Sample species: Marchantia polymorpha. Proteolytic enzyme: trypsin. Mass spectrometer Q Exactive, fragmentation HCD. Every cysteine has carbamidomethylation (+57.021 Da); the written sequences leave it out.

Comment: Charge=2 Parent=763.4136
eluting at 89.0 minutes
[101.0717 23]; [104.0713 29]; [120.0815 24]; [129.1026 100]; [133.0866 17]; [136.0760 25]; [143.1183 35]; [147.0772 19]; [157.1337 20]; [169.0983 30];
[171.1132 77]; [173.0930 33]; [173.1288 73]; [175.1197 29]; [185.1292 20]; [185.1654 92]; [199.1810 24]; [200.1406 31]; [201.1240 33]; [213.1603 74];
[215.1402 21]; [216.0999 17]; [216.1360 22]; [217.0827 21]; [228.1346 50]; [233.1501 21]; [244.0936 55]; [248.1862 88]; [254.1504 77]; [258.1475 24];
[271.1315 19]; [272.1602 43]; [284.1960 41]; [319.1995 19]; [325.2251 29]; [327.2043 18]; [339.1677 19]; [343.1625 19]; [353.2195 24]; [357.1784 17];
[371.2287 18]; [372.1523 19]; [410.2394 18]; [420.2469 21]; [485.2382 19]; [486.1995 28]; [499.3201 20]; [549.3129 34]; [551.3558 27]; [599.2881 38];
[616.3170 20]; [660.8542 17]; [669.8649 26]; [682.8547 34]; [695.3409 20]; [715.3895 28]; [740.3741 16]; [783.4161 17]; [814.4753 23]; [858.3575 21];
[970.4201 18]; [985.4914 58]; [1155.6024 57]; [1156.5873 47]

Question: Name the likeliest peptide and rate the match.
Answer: VATVGLSDTVYTATK
Conf.: 90%

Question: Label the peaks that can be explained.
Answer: {"y1-H2O": 129.10, "b2": 171.11, "b3-H2O": 254.15, "y9": 985.49, "y11": 1155.60, "b3": 272.16, "a2": 143.12, "Y immonium": 136.08, "b4-H2O": 353.22, "internal TVG": 258.15, "y4": 420.25, "y3": 319.20, "b5-H2O": 410.24, "b4": 371.23, "y7": 783.42}

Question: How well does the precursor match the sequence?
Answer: Compared with the calculated m/z (763.4090), the error amounts to +6.0 ppm.